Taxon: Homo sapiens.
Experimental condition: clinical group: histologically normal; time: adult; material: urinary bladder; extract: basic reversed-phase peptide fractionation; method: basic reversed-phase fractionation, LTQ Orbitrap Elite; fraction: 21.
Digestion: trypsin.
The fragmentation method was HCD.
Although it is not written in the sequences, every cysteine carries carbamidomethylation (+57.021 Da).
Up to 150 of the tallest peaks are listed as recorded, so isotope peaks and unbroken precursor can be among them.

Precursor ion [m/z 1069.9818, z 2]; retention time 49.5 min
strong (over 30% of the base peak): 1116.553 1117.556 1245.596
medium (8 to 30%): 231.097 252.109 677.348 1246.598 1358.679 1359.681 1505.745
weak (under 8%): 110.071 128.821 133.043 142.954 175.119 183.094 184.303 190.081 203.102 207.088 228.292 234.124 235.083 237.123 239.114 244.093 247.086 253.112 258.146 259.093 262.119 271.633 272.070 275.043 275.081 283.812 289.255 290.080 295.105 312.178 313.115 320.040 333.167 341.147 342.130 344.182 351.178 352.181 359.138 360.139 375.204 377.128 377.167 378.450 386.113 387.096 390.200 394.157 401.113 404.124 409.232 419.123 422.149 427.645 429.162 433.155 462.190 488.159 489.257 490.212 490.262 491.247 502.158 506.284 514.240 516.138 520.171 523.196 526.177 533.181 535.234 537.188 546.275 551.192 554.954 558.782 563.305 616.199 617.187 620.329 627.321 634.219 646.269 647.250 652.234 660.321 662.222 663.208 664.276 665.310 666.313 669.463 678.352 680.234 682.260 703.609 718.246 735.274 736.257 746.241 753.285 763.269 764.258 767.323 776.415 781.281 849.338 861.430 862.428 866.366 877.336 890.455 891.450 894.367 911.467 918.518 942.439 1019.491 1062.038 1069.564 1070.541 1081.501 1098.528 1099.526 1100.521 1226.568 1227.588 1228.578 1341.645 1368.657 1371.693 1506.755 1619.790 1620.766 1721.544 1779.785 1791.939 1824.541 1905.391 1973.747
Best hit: TEECNFLEPENVGGGPPHR
Est. probability: 99%
Other candidates: none
Modifications: only the fixed ones
Molecular formula: C90H135N27O32S
Precursor error: +0.2 ppm
Explained intensity: 73%
Backbone bonds with an ion: 16 of 18
Species: Homo sapiens
Precursor neutral mass: 2137.949 Da
Stretches of unproven order: T1-E2, P9-E10
Matched peaks: imm H (110.071), imm C(cam) (133.043), y1 (175.119), a2 (203.102), b2 (231.097), int NF-CO (234.124), int EN (244.093), int CN-CO (247.086), int EE (259.093), int NF (262.119), int EC-H2O (272.070), int CN (275.081), int EC (290.080), y2 (312.178), int PEN (341.147), b3-H2O (342.130), b3 (360.139), int NFL (375.204), int ECN-H2O (386.113), int FLE (390.200), int EEC-H2O (401.113), int ECN (404.124), y3 (409.232), int EEC (419.123), int CNF (422.149), y4-NH3 (489.257), y4-NH3 13C (490.262), b4-H2O (502.158), y4 (506.284), b4 (520.171), int CNFL (535.234), y5-NH3 (546.275), int ECNF (551.192), y11^2 (558.782), y5 (563.305), b5-H2O (616.199), b5-NH3 (617.187), y6 (620.329), b5 (634.219), y7-NH3 (660.321), y7 (677.348), y7 13C (678.352), a6 (753.285), b6-H2O (763.269), b6-NH3 (764.258), y8 (776.415), b6 (781.281), a7 (866.366), b7-NH3 (877.336), y9 (890.455), b7 (894.367), y11-NH3 (1099.526), y11-NH3 13C (1100.521), y11 (1116.553), y11 13C (1117.556), y12-H2O (1227.588), y12 (1245.596), y12 13C (1246.598), y13-NH3 (1341.645), y13 (1358.679), y13 13C (1359.681), y14 (1505.745), y14 13C (1506.755), y15 (1619.790)